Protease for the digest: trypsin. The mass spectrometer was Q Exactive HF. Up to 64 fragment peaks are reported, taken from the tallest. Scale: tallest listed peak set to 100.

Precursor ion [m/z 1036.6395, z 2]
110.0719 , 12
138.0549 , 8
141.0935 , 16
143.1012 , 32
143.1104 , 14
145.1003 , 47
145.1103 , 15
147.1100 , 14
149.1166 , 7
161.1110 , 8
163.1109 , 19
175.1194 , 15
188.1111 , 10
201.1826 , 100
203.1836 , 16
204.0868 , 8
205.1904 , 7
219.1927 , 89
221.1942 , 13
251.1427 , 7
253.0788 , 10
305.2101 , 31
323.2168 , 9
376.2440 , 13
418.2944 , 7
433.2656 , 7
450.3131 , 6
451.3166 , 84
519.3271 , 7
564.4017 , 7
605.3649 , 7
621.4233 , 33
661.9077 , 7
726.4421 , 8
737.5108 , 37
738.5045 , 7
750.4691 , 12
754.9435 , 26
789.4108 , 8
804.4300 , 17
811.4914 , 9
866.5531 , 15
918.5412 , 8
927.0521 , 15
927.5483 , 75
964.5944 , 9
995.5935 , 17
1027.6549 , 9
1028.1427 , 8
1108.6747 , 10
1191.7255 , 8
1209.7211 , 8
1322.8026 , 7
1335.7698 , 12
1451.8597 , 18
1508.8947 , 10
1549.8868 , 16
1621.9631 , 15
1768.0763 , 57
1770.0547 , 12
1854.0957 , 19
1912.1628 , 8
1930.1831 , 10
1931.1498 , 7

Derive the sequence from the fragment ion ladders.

Taking the precursor at m/z 1036.6395 with its charge of 2+, we get a neutral mass of 2071.264 Da.

Start at 19.018 (water plus a proton) and follow the y series from the C-terminus:
y1 451.3166: +432.2988 = K(+304.21)
y2 564.4017: +113.0851 = L/I
y3 621.4233: +57.0216 = G
y4 750.4691: +129.0458 = E
y6 964.5944: +214.1253 = a gap that fits L/I + T (order open)
y? 1335.7698: +371.1754 = a gap (residues unknown)
Remainder from the last y ion to MH+: 736.50 = K(+304.21) with the terminal +304.21

b series, N-terminal end first, starting from the mass of a proton (1.007):
b1 737.5108: +736.5035 = K(+304.21) with the terminal +304.21
b2 866.5531: +129.0423 = E
b3 995.5935: +129.0404 = E
b4 1108.6747: +113.0812 = L/I
b5 1209.7211: +101.0464 = T
b6 1322.8026: +113.0815 = L/I
b7 1451.8597: +129.0571 = E
b8 1508.8947: +57.0350 = G
b9 1621.9631: +113.0684 = L/I
Subtracting water and the last b ion from MH+: 432.30 = K(+304.21)

Peptide match (+304.21)-K(+304.21)EELTLEGIK(+304.21); calc. mass 2071.266 Da. Note that the steps do not separate L from I.

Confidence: 0.99
Matched peaks: 305.2101 is intact tag, 451.3166 is y1, 564.4017 is y2, 605.3649 is b5²⁺, 621.4233 is y3, 661.9077 is b6²⁺, 726.4421 is b7²⁺, 737.5108 is b1, 750.4691 is y4, 754.9435 is b8²⁺, 811.4914 is b9²⁺, 866.5531 is b2, 964.5944 is y6, 995.5935 is b3, 1027.6549 is prec-H2O²⁺, 1028.1427 is prec-NH3²⁺, 1108.6747 is b4, 1191.7255 is b5-H2O, 1209.7211 is b5, 1322.8026 is b6, 1335.7698 is y9, 1451.8597 is b7, 1508.8947 is b8, 1621.9631 is b9